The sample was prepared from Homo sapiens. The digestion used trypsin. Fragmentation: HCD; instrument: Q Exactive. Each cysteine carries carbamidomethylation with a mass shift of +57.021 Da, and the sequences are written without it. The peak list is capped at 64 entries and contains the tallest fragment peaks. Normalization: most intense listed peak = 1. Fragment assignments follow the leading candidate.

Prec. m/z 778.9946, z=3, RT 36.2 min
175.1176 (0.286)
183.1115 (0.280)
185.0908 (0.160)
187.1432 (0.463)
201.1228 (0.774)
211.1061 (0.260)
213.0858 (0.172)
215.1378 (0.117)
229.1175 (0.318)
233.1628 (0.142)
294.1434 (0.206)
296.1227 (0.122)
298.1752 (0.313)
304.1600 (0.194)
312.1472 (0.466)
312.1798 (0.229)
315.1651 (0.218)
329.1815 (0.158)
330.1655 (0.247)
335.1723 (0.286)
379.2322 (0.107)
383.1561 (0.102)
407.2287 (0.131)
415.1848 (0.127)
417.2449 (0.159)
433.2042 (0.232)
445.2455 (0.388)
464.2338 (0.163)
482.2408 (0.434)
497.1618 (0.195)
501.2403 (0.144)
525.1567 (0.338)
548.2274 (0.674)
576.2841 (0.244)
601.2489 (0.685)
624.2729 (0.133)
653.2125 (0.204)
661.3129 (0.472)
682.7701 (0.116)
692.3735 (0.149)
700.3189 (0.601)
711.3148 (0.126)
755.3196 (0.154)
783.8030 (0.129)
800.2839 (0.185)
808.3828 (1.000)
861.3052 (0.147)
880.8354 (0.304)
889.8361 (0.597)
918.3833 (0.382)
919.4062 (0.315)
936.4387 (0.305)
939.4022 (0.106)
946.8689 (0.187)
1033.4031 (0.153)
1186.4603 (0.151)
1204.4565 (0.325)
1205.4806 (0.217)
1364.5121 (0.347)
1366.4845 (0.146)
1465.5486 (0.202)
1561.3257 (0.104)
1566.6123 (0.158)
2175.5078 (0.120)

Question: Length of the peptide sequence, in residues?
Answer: It has 19 residues.

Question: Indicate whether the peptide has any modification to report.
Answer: Affirmative: dioxidation on W14.

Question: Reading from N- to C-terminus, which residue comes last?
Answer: R, that is, arginine.

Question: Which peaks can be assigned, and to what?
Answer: 175.1176: y1 +R; 312.1798: y2 +H; 601.2489: y4 +CE; 700.3189: y5 +V; 918.3833: y6 +W(diox); 1033.4031: y7 +D; 1204.4565: y9 +GN; 1364.5121: y10 +C; 682.7701: y10^2; 1465.5486: y11 +T; 1566.6123: y12 +T; 783.8030: y12^2; 889.8361: y14^2 +PD; 946.8689: y15^2 +N; 229.1175: b2 +EV; 330.1655: b3 +T; 1186.4603: y9-H2O; 880.8354: y14-H2O^2; 211.1061: b2-H2O; 201.1228: a2; 329.1815: TIN internal

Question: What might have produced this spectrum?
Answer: EVTINPDTTCGNDW(diox)VCEHR
Conf.: 90%
Not ruled out: n/a